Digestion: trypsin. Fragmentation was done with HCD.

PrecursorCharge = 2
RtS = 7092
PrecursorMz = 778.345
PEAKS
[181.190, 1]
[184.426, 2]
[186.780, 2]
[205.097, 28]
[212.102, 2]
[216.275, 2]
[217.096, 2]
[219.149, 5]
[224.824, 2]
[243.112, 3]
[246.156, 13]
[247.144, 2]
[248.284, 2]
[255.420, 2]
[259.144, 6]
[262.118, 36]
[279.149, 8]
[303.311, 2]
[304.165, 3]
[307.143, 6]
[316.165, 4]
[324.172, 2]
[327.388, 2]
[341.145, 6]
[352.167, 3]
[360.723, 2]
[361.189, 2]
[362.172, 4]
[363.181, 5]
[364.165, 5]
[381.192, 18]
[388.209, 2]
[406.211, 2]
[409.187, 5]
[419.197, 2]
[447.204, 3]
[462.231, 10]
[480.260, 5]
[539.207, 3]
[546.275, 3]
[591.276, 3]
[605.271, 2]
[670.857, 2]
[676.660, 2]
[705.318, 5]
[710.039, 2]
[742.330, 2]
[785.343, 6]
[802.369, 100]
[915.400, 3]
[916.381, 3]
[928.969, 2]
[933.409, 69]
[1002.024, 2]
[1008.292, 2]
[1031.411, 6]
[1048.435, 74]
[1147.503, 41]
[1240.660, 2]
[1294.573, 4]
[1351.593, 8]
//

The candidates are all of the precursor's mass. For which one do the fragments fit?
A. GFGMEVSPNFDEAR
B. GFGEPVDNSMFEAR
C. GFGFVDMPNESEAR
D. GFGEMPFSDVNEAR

Option C: GFGFVDMPNESEAR.

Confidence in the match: 99%
Annotation:
246.156	y2
462.231	y4
591.276	y5
705.318	y6
802.369	y7
933.409	y8
1048.435	y9
1147.503	y10
1294.573	y11
1351.593	y12
205.097	b2
262.118	b3
409.187	b4
785.343	y7-NH3
915.400	y8-H2O
916.381	y8-NH3
1031.411	y9-NH3
605.271	b6-H2O
381.192	a4
212.102	internal PN
219.149	internal FV-CO
247.144	internal FV
304.165	internal GFV
341.145	internal PNE
352.167	internal FGF
362.172	internal FVD